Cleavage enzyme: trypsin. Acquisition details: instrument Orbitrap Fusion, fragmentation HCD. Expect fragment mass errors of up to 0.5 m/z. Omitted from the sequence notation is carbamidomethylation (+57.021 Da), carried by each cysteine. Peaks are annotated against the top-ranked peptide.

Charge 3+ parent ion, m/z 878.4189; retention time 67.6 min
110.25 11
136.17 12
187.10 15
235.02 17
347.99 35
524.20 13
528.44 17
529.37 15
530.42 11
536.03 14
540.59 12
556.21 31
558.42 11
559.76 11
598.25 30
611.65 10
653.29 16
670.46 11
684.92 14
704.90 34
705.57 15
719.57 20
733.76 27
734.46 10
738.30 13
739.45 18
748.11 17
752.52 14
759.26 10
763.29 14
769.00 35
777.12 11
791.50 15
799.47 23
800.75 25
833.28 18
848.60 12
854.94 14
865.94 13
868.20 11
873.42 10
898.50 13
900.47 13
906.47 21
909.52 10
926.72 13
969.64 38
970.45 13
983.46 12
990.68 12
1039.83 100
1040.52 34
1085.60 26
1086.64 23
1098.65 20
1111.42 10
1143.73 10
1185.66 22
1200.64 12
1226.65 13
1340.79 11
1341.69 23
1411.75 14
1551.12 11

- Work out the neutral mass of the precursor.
  It comes to 2632.235 Da, via (m/z − 1.00728) × 3.

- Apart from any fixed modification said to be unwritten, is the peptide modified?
  No, none.

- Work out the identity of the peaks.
  y6+ (799.47), y7+ +V (898.50), y8+ +A (969.64), y13+ (1411.75), y19++ (1039.83), y21++ +AH (1143.73), y23+++ +YL (854.94), b2+ +AY (235.02), b3+ +L (347.99), b5+ +AH (556.21), b6+ +P (653.29), b7+ +V (752.52), b10+ +AMM (1085.60), b11++ +H (611.65), b13++ +AD (704.90), b14++ +G (733.76), b15++ +A (769.00), b16++ +Q (833.28), b17++ +A (868.20), b7-H2O+ (734.46), imm(H) (110.25), imm(Y) (136.17), y8+ iso1 (970.45)

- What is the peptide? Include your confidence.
  - AYLAHPVAMMHADGAQAVANYFER	very strong

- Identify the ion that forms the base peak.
  The identity of the m/z 1039.83 peak is y19++: the last 19 residues (PVAMMHADGAQAVANYFER), charge 2+.

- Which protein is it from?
  Uncharacterized protein (KEC54_07720, A0AAX3WN26), residues 43 to 66; it is shared, with other genes numbering 3.

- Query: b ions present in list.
  b2, b3, b5, b6, b7, b10, b11, b13, b14, b15, b16 and b17.